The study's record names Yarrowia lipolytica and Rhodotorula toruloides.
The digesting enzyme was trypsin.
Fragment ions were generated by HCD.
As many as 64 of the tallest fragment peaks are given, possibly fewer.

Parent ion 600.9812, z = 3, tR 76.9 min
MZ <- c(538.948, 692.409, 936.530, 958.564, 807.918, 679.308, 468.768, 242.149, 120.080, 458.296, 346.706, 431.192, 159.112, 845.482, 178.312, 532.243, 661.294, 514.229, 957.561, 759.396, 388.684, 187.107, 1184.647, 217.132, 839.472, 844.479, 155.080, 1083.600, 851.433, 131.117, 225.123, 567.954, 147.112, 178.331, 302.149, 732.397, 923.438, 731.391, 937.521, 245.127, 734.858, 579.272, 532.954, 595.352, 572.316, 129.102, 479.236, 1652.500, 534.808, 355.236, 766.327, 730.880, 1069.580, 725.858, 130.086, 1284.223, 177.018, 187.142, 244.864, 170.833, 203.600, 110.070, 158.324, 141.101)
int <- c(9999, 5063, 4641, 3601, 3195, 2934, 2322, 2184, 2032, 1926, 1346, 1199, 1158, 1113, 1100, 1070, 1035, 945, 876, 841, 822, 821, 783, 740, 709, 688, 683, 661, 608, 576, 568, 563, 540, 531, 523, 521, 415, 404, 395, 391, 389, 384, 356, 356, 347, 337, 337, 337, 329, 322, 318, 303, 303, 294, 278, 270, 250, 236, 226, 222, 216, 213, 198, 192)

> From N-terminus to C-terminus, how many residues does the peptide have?
The peptide has 16 residues.

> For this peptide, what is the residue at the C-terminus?
K (lysine).

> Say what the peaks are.
y1 +K 147.112
y4 +PTL 458.296
y5 +H 595.352
y6 +P 692.409
y6^2 346.706
y7 +F 839.472
y8 +P 936.530
y8^2 468.768
y9 +F 1083.600
y10 +T 1184.647
y12^2 +FE 730.880
y13^2 +G 759.396
y14^2 +P 807.918
y14^3 538.948
y15^2 +S 851.433
y15^3 567.954
b2 +VS 187.107
y1-18 129.102
y1-17 130.086
a2 159.112
int PG 155.080
int FP-28 217.132
int FP 245.127
int PGF 302.149
int PGFE 431.192
int PFPH 479.236
int PGFET 532.243
int PGFETF 679.308
imm(H) 110.070
imm(F) 120.080

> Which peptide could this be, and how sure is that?
VSPGFETFPFPHPTLK
Confidence: almost certain
Other possibilities: -